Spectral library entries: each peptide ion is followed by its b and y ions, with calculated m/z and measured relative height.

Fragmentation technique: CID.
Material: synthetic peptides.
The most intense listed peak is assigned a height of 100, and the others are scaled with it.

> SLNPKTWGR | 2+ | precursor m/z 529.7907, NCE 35
175.119=2 (y1); 201.123=9 (b2); 232.140=3 (y2); 315.166=6 (b3); 324.185=10 (y5^2+); 372.711=26 (y6^2+)
412.219=4 (b4); 418.220=9 (y3); 429.733=73 (y7^2+); 486.275=5 (y8^2+); 519.267=23 (y4); 641.362=2 (b6)
647.362=6 (y5); 744.415=100 (y6); 858.458=16 (y7); 884.462=2 (b8)

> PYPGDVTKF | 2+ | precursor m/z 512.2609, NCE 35
166.086=5 (y1); 261.123=28 (b2); 294.181=1 (y2); 382.203=10 (y7^2+); 395.229=1 (y3); 415.198=3 (b4)
429.721=13 (b8^2+); 463.735=4 (y8^2+); 494.297=11 (y4); 530.225=3 (b5); 629.293=2 (b6); 666.346=2 (y6)
730.341=5 (b7); 763.398=100 (y7); 858.436=7 (b8); 926.462=1 (y8)

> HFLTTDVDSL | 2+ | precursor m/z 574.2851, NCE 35
219.134=15 (y2); 334.161=16 (y3); 398.219=6 (b3); 407.708=13 (b7^2+); 433.229=5 (y4); 465.222=10 (b8^2+)
499.266=29 (b4); 508.738=100 (b9^2+); 548.256=8 (y5); 600.314=8 (b5); 649.304=3 (y6); 715.341=21 (b6)
750.352=3 (y7); 814.409=56 (b7); 929.436=40 (b8); 1016.468=27 (b9)

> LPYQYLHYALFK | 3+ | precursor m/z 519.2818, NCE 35
211.144=3 (b2); 458.240=6 (b7^2+); 478.302=3 (y4); 527.790=3 (y8^2+); 575.290=3 (b9^2+); 591.819=3 (y9^2+)
631.832=4 (b10^2+); 641.366=6 (y5); 665.329=3 (b5); 673.351=54 (y10^2+); 721.877=100 (y11^2+); 778.413=5 (b6)
1054.572=3 (y8)

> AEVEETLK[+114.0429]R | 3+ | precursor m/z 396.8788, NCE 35
175.119=4 (y1); 201.087=32 (b2); 209.132=1 (y2^2+); 265.674=5 (y3^2+); 300.155=4 (b3); 316.198=6 (y4^2+)
380.719=5 (y5^2+); 417.257=23 (y2); 429.198=2 (b4); 445.241=8 (y6^2+); 494.775=100 (y7^2+); 507.759=1 (b8^2+)
530.341=9 (y3); 558.241=3 (b5); 559.296=7 (y8^2+); 631.389=4 (y4); 659.288=5 (b6); 760.431=6 (y5)

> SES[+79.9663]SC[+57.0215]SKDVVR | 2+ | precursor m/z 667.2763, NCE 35
217.082=9 (b2); 274.187=9 (y2); 308.692=4 (y5^2+); 352.208=1 (y6^2+); 373.256=49 (y3); 384.080=8 (b3)
423.639=10 (b7^2+); 432.224=5 (y7^2+); 471.112=3 (b4); 475.740=100 (y8^2+); 481.152=9 (b8^2+); 488.283=30 (y4)
530.686=4 (b9^2+); 559.239=52 (y9^2+); 580.220=13 (b10^2+); 616.378=14 (y5); 623.760=10 (y10^2+); 631.143=30 (b5)
703.410=14 (y6); 718.175=1 (b6); 846.270=12 (b7); 863.440=33 (y7); 950.472=51 (y8); 961.297=15 (b8)
1060.365=5 (b9); 1117.471=4 (y9); 1159.434=7 (b10)

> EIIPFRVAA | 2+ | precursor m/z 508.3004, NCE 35
243.134=23 (b2); 330.695=83 (y6^2+); 356.218=25 (b3); 387.237=10 (y7^2+); 416.262=4 (y4); 443.779=3 (y8^2+)
453.271=1 (b4); 463.777=9 (b8^2+); 563.330=4 (y5); 600.339=1 (b5); 660.383=100 (y6); 773.467=12 (y7)

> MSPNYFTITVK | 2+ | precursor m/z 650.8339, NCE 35
219.080=1 (b2); 347.229=1 (y3); 541.798=100 (y9^2+); 561.361=1 (y5); 585.314=4 (y10^2+); 593.239=2 (b5)
708.429=4 (y6); 871.492=2 (y7); 1082.588=8 (y9); 1169.620=1 (y10)

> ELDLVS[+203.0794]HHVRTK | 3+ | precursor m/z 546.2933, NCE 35
243.134=10 (b2); 248.160=1 (y2); 320.698=2 (y5^2+); 358.161=5 (b3); 389.228=6 (y6^2+); 404.262=3 (y3)
471.245=2 (b4); 503.330=8 (y4); 534.283=100 (y7^2+); 567.775=1 (b8^2+); 570.313=2 (b5); 583.817=45 (y8^2+)
617.309=2 (b9^2+); 640.389=23 (y5); 695.360=2 (b10^2+); 697.873=86 (y10^2+); 745.884=24 (b11^2+); 777.448=1 (y6)
860.425=3 (b6)

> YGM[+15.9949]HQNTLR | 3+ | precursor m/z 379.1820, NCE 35
175.119=6 (y1); 221.092=9 (b2); 253.097=3 (b4^2+); 288.203=9 (y2); 316.180=7 (y5^2+); 317.126=6 (b5^2+)
368.127=40 (b3); 384.709=14 (y6^2+); 389.251=11 (y3); 424.671=1 (b7^2+); 458.227=29 (y7^2+); 486.738=100 (y8^2+)
503.294=13 (y4); 505.186=8 (b4); 631.352=5 (y5); 768.411=1 (y6)

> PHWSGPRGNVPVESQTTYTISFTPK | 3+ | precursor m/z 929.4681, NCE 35
345.213=5 (y3); 346.703=3 (y6^2+); 397.226=1 (y7^2+); 409.706=1 (b7^2+); 421.198=5 (b3); 438.217=2 (b8^2+)
478.758=2 (y8^2+); 492.282=5 (y4); 495.239=3 (b9^2+); 508.230=1 (b4); 529.282=3 (y9^2+); 544.773=18 (b10^2+)
565.252=4 (b5); 579.314=11 (y5); 593.299=7 (b11^2+); 642.833=17 (b12^2+); 643.835=4 (y11^2+); 662.305=3 (b6)
687.351=10 (y12^2+); 692.398=10 (y6); 707.355=30 (b13^2+); 750.871=21 (b14^2+); 751.872=7 (y13^2+); 793.445=16 (y7)
801.406=10 (y14^2+); 814.900=36 (b15^2+); 849.933=36 (y15^2+); 865.424=53 (b16^2+); 875.427=15 (b8); 899.467=22 (y16^2+)
915.948=17 (b17^2+); 956.509=17 (y8); 984.999=2 (y18^2+); 989.470=9 (b9); 997.479=18 (b18^2+); 1048.003=5 (b19^2+)
1057.556=27 (y9); 1063.050=7 (y19^2+); 1088.538=35 (b10); 1104.545=19 (b20^2+); 1111.576=10 (y20^2+); 1140.087=12 (y21^2+)
1148.061=9 (b21^2+); 1158.604=38 (y10); 1183.603=49 (y22^2+); 1185.591=8 (b11); 1221.595=10 (b22^2+); 1272.119=15 (b23^2+)
1276.643=100 (y23^2+); 1284.660=9 (b12); 1286.663=10 (y11); 1345.172=5 (y24^2+); 1373.695=15 (y12); 1413.702=7 (b13)
1502.737=9 (y13); 1698.859=6 (y15); 1797.927=2 (y16)

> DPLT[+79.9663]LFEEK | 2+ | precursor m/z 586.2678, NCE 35
213.087=10 (b2); 276.155=25 (y2); 276.637=2 (y4^2+); 326.171=20 (b3); 333.179=1 (y5^2+); 405.198=22 (y3)
423.686=10 (y6^2+); 480.228=63 (y7^2+); 507.185=17 (b4); 528.754=100 (y8^2+); 552.266=71 (y4); 620.269=12 (b5)
665.350=30 (y5); 767.338=21 (b6); 846.365=30 (y6); 896.380=18 (b7); 959.449=13 (y7); 1025.423=11 (b8)